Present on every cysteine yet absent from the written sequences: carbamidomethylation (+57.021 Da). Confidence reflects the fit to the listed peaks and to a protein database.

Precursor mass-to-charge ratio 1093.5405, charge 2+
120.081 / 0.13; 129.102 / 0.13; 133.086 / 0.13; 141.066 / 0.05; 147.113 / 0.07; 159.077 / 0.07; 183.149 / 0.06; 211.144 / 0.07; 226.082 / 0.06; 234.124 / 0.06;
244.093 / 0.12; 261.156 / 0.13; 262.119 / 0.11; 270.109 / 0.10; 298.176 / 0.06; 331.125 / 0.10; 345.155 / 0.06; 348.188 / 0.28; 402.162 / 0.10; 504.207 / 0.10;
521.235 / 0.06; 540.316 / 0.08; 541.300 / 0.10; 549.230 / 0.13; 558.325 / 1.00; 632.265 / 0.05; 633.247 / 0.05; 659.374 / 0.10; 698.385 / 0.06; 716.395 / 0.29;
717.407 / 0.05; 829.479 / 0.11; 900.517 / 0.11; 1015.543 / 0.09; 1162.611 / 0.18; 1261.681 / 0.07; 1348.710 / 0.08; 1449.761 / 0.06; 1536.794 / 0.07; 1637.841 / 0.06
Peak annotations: [(147.113, "y1 +K"), (261.156, "y2 +N"), (348.188, "y3 +S"), (558.325, "y5 +PL"), (659.374, "y6 +T"), (716.395, "y7 +G"), (829.479, "y8 +L"), (900.517, "y9 +A"), (1015.543, "y10 +D"), (1162.611, "y11 +F"), (1261.681, "y12 +V"), (1348.710, "y13 +S"), (1449.761, "y14 +T"), (1536.794, "y15 +S"), (1637.841, "y16 +T"), (159.077, "b2 +AS"), (402.162, "b4 +EN"), (549.230, "b5 +F"), (129.102, "y1-H2O"), (540.316, "y5-H2O"), (541.300, "y5-NH3"), (698.385, "y7-H2O"), (141.066, "b2-H2O"), (270.109, "b3-H2O"), (632.265, "b6-H2O"), (633.247, "b6-NH3"), (521.235, "a5"), (183.149, "int(PL-CO)"), (211.144, "int(PL)"), (226.082, "int(EN-H2O)"), (234.124, "int(NF-CO)"), (244.093, "int(EN)"), (262.119, "int(NF)"), (298.176, "int(PLS)"), (331.125, "int(SEN)"), (120.081, "Imm-F")]
Candidate: ASENFTSTSVFDALGTPLSNK 0.90
Modified residues: none
Elemental formula: C95H148N24O35
Monoisotopic mass: 2185.0539 Da
Error: +5.7 ppm
Share of listed intensity explained: 93%
Protein: Serine hydroxymethyltransferase, cytosolic (SHM2, P37291)
Protein positions: 43-63
Organism: Saccharomyces cerevisiae
Observed mass: 2185.066 Da
Termini: one end was not made by the enzyme
Residues whose order the peaks leave open: A1-S2, E3-N4, P17-L18

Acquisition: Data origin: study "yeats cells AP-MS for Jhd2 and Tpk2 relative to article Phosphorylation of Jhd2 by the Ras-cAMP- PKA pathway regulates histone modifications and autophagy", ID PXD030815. Sampled organism(s): Saccharomyces cerevisiae. Experimental condition: material: affinity-purified protein complexes from cell lysate; medium: YPD rich medium; time: grown to OD600 1.0; extract: anti-FLAG or IgG bead affinity purification, on-bead trypsin digest. The protein sample was treated with trypsin for digestion. Instrument used: Q Exactive HF. Fragmentation used: HCD.